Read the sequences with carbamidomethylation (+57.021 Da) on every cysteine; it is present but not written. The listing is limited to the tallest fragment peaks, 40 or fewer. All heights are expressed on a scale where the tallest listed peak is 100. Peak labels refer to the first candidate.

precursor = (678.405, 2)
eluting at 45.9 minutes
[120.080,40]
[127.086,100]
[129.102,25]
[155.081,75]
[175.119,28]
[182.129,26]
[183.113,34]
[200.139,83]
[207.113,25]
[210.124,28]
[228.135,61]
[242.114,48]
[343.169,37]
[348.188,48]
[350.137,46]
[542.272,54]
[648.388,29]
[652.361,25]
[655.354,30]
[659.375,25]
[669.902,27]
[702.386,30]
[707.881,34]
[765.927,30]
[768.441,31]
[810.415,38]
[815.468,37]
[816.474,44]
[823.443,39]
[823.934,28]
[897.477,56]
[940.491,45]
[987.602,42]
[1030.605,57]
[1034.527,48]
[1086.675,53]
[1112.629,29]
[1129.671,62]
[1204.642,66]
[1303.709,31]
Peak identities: 175.12 is y1 +R, 702.39 is y5, 815.47 is y6 +L, 228.14 is b2 +QV, 210.12 is b2-H2O, 200.14 is a2, 669.90 is parent-NH3^2+
Match: QVVTLLNELK[+43.0058]R
Conf.: weak
Neutral mass: 1354.795 Da

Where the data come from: Taxon: Mus musculus. Experimental condition: material: liver; extract: carbamyl-lysine peptide immunoenrichment. Digestion protease: trypsin. Spectra were acquired by HCD fragmentation; the instrument was Orbitrap Fusion Lumos.